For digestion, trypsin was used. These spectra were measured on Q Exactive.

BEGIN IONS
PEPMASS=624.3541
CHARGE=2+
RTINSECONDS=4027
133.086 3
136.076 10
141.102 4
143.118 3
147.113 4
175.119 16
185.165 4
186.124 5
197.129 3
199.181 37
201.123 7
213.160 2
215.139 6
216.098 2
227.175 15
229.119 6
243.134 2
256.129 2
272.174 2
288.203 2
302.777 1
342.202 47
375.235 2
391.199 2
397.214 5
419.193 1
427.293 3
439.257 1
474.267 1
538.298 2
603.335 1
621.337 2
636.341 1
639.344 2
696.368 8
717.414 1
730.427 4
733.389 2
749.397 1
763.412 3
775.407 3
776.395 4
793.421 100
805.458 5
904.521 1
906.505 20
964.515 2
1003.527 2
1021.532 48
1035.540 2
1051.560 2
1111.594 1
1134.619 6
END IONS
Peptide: LIDLPGTYSLR
Match probability: 0.99
Other candidates: none
PTMs: none
Calculated mass: 1246.6921 Da
Share of listed intensity explained: 82%
Backbone bonds with an ion: 10 of 10
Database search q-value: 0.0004
Residues whose order the peaks leave open: none
Annotation: 175.119 y1+ | 288.203 y2+ | 375.235 y3+ | 538.298 y4+ | 639.344 y5+ | 696.368 y6+ | 793.421 y7+ | 397.214 y7++ | 906.505 y8+ | 1021.532 y9+ | 1134.619 y10+ | 227.175 b2+ | 342.202 b3+ | 621.337 y5-H2O+ | 775.407 y7-H2O+ | 776.395 y7-NH3+ | 1003.527 y9-H2O+ | 199.181 a2+ | 201.123 int(SL) | 229.119 int(ID) | 256.129 int(PGT) | 419.193 int(PGTY) | 439.257 int(IDLP) | 136.076 Imm-Y